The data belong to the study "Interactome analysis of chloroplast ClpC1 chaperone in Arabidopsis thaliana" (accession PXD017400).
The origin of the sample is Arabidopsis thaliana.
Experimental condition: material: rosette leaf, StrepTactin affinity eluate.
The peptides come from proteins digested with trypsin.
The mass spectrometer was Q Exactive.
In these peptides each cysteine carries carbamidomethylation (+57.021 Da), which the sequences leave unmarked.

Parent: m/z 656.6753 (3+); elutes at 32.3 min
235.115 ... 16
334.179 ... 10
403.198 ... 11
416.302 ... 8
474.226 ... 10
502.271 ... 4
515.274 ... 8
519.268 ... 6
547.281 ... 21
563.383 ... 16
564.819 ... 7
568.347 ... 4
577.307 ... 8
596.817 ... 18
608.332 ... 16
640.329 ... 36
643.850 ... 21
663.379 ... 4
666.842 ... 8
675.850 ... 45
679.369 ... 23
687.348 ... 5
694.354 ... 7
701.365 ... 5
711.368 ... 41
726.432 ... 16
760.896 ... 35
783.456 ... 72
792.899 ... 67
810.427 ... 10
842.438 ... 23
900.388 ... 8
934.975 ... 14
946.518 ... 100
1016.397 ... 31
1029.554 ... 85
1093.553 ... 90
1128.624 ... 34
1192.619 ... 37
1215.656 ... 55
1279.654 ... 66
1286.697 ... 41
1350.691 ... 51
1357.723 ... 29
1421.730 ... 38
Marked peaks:
334.179: internal VYA
416.302: y3
564.819: y9-CH4SO++
596.817: y9++
608.332: y10-CH4SO++
640.329: y10++
643.850: y11-CH4SO++
666.842: y11-H2O++
675.850: y11++
679.369: y12-CH4SO++
711.368: y12++
726.432: y5
760.896: y13-CH4SO++
783.456: y6
792.899: y13++
842.438: y14++
934.975: y16++
946.518: y7
1029.554: y8-CH4SO
1093.553: y8
1128.624: y9-CH4SO
1192.619: y9
1215.656: y10-CH4SO
1279.654: y10
1286.697: y11-CH4SO
1350.691: y11
1357.723: y12-CH4SO
1421.730: y12
Putative peptide: VGQVYAASVM(+15.99)YGYFLKR
Confidence in the match: 0.99
Modified residues: oxidation on M10
Formula: C92H138N22O24S
Calculated mass: 1966.9975 Da
Backbone bonds with an ion: 12 of 16
Observed mass: 1967.004 Da